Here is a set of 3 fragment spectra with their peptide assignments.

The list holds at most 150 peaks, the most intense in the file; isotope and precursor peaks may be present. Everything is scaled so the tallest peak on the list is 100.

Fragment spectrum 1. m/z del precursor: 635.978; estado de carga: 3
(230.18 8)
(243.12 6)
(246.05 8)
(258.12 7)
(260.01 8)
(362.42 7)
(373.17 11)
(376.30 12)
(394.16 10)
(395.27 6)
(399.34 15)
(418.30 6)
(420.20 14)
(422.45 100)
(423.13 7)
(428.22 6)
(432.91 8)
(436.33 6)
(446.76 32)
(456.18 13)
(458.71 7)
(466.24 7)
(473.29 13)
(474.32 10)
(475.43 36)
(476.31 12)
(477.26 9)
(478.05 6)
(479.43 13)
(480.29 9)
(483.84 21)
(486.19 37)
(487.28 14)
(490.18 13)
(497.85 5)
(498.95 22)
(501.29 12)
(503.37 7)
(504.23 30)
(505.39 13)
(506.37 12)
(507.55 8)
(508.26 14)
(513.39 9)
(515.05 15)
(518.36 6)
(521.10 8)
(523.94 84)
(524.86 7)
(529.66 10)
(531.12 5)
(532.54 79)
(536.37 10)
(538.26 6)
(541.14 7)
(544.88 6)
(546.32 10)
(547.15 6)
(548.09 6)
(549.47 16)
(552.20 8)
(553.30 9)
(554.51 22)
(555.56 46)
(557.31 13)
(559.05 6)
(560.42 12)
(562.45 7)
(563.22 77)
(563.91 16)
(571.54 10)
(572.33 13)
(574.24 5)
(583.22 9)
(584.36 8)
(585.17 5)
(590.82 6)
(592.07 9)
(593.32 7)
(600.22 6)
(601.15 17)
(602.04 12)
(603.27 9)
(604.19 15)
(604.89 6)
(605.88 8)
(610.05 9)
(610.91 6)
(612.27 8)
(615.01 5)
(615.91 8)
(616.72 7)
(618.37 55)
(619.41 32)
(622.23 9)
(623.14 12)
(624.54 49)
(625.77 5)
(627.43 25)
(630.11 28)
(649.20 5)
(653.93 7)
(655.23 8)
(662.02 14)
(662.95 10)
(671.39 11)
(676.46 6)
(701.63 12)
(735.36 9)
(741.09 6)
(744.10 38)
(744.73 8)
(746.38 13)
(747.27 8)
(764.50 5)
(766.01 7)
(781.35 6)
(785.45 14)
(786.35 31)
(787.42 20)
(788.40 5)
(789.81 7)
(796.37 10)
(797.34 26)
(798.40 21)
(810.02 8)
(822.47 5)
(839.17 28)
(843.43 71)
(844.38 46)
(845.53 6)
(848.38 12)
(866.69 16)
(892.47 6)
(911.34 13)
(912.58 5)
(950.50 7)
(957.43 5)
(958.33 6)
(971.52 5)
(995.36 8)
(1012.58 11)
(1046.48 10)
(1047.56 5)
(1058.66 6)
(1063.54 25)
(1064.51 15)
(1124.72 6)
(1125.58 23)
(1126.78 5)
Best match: K(tmt)FEEEGNPYYSSAR
Confidence: 95%
Backbone bonds with an ion: 9 of 13
Source protein: Methylcrotonoyl-CoA carboxylase beta chain, mitochondrial (MCCC2, Q9HCC0)
Precursor neutral mass: 1904.912 Da
Assigned peaks:
246.05 y2
420.20 y4
422.45 y7^2
446.76 b5^2
475.43 b6^2
479.43 y8^2
532.54 b7^2
583.22 y5
630.11 parent-18^3
701.63 y12^2
744.10 b10^2
746.38 y6
747.27 y6 M+1
843.43 y7
844.38 y7 M+1
866.69 b13^2
892.47 b5
957.43 y8
1063.54 b7
1064.51 b7 M+1

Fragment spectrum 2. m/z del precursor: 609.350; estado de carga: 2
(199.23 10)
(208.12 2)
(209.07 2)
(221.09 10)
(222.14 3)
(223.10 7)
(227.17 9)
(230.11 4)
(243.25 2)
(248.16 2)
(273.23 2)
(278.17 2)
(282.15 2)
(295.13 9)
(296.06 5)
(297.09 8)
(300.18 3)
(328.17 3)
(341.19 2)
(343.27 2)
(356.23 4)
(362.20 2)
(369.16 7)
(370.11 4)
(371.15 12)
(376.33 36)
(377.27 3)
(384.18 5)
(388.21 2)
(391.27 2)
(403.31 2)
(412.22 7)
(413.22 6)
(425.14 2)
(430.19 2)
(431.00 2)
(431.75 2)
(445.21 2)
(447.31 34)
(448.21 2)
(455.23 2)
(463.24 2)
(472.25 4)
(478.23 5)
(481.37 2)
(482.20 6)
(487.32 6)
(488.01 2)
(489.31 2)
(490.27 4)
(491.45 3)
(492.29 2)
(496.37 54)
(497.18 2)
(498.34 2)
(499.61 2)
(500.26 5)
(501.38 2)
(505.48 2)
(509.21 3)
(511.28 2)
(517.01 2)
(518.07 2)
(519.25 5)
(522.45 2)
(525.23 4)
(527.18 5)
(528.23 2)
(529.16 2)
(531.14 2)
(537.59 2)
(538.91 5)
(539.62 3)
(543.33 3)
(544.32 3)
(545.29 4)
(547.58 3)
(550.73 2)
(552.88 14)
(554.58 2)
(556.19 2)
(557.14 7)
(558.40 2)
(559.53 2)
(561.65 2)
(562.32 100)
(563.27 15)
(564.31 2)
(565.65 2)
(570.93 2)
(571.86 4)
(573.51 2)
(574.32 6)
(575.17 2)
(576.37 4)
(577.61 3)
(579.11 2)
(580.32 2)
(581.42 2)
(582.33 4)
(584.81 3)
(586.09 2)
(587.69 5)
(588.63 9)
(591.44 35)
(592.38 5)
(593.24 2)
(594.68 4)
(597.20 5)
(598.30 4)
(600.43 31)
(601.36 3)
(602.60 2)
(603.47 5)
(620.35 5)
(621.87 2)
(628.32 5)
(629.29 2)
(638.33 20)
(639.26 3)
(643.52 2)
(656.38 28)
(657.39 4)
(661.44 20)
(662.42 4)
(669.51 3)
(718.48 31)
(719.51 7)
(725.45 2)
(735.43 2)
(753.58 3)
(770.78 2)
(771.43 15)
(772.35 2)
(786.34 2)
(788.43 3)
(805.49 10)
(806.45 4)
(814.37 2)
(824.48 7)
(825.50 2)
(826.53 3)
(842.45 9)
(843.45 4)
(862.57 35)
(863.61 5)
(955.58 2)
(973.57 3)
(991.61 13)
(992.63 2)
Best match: ILEGSGVDAK(tmt)
Confidence: 99%
Backbone bonds with an ion: 9 of 9
Source protein: TRPM8 channel-associated factor 1 (TCAF1, Q9Y4C2)
Precursor neutral mass: 1216.685 Da
Assigned peaks:
199.23 a2
227.17 b2
356.23 b3
376.33 y1
377.27 y1 M+1
447.31 y2
448.21 y2 M+1
496.37 y8^2
500.26 b5
501.38 b5 M+1
552.88 y9^2
562.32 y3
563.27 y3 M+1
600.43 parent-18^2
638.33 b7-18
639.26 b7-18 M+1
656.38 b7
657.39 b7 M+1
661.44 y4
662.42 y4 M+1
718.48 y5
719.51 y5 M+1
771.43 b8
772.35 b8 M+1
788.43 y6-17
805.49 y6
806.45 y6 M+1
824.48 b9-18
825.50 b9-18 M+1
842.45 b9
843.45 b9 M+1
862.57 y7
863.61 y7 M+1
973.57 y8-18
991.61 y8
992.63 y8 M+1

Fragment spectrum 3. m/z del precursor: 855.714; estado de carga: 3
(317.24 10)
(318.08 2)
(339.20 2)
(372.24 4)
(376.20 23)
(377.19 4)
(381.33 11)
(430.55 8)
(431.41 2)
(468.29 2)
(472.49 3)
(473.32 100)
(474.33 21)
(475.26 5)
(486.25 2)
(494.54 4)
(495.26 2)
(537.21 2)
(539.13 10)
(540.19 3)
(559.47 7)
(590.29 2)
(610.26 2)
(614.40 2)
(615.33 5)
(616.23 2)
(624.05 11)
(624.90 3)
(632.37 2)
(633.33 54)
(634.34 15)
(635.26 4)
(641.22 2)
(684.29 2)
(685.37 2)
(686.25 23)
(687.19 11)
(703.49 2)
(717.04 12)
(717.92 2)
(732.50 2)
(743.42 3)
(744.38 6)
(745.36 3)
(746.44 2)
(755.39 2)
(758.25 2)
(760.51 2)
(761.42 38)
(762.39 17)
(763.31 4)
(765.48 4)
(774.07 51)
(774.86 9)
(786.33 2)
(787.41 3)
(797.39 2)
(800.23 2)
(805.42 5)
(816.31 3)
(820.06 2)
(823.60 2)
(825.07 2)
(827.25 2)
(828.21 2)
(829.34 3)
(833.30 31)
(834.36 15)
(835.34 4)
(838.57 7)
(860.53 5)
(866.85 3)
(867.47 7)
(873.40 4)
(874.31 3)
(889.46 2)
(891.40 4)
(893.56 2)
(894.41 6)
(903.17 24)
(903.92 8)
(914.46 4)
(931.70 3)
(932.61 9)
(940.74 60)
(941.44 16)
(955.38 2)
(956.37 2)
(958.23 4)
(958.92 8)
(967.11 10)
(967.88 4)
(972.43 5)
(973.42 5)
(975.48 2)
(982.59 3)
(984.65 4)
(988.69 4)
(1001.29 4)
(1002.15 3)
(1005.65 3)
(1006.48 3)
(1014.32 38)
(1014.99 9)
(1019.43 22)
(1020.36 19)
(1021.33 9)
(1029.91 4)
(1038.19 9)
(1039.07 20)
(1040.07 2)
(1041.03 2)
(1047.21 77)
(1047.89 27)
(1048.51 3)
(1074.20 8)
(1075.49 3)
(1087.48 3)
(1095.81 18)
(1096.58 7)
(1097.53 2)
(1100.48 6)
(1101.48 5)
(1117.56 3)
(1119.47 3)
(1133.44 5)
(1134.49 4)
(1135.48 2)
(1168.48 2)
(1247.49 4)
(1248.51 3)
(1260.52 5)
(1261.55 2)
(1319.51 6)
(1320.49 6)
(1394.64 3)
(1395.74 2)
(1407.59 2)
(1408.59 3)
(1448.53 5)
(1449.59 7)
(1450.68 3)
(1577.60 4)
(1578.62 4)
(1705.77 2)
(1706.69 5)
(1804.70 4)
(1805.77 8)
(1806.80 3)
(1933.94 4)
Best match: DMEYFFGENWEEQVQC(cam)PK(tmt)
Confidence: 99%
Backbone bonds with an ion: 13 of 17
Source protein: Heme oxygenase 2 (HMOX2, P30519)
Precursor neutral mass: 2564.120 Da
Assigned peaks:
317.24 y3^2
376.20 y1 or b3
381.33 y4^2
473.32 y2
474.33 y2 M+1
539.13 b4
540.19 b4 M+1
624.05 y8^2
633.33 y3
634.34 y3 M+1
686.25 b5
687.19 b5 M+1
717.04 y9^2
743.42 y4-18
744.38 y4-17
745.36 y4-17 M+1
761.42 y4
762.39 y4 M+1
774.07 y10^2
833.30 b6
834.36 b6 M+1
838.57 y11^2
860.53 y5
903.17 b14^2
940.74 y13^2
967.11 b15^2
1014.32 y14^2
1019.43 b8
1038.19 b16-18^2
1047.21 b16^2
1095.81 y15^2 or b17^2
1117.56 y7
1133.44 b9
1134.49 b9 M+1
1319.51 b10
1320.49 b10 M+1
1448.53 b11
1577.60 b12
1578.62 b12 M+1
1705.77 b13
1804.70 b14

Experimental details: Sample organism: Homo sapiens. Chemoproteomic target identification for a tau-aggregate clearing compound: SH-SY5Y cells were treated with photoaffinity/alkyne probe compounds with or without excess competitor compound, and probe-labelled proteins were enriched and quantified by TMT multiplexing. The study aims to find the protein targets (e.g. ER thioredoxin-domain proteins) that mediate tau aggregate clearance. Live SH-SY5Y cells treated with probe (5 µM) ± competitor (25 µM) 30 min; lysis, CuAAC click to biotin-azide, MeOH/CHCl3 precipitation, reduction/alkylation, streptavidin enrichment, on-bead trypsin digestion, TMT labelling, fractionation; Orbitrap Fusion Lumos. Experimental condition: strain: SH-SY5Y; material: cell lysate; extract: streptavidin enrichment of probe-labelled proteins. The enzyme used for digestion was trypsin. Instrument used: Orbitrap Fusion Lumos. Fragmentation used: CID. MS2 resolution: low (0.5 m/z tolerance).